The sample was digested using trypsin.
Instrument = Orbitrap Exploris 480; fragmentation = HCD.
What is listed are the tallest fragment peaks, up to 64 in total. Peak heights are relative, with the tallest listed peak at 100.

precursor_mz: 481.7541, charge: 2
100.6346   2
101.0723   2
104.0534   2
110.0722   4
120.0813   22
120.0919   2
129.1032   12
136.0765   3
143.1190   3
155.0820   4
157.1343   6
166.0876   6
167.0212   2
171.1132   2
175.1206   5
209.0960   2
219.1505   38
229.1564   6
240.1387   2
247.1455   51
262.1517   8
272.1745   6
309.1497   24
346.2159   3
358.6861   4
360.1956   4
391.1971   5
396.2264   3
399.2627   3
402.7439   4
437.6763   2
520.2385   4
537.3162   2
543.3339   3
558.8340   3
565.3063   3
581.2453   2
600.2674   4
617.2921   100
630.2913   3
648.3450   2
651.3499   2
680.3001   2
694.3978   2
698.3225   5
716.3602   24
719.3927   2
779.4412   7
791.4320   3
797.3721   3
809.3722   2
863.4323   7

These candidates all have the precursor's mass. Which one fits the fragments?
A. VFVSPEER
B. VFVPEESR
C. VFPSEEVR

B
Count the b and y ions that match: 8 for A, 11 for B and 5 for C.

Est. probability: 0.99
Peak assignments: 617.29: y5, 247.15: b2, 219.15: a2, 716.36: y6, 309.15: y5++, 120.08: Imm-F, 262.15: y2, 863.43: y7, 175.12: y1, 391.20: y3, 600.27: y5-NH3, 358.69: y6++, 520.24: y4, 346.22: b3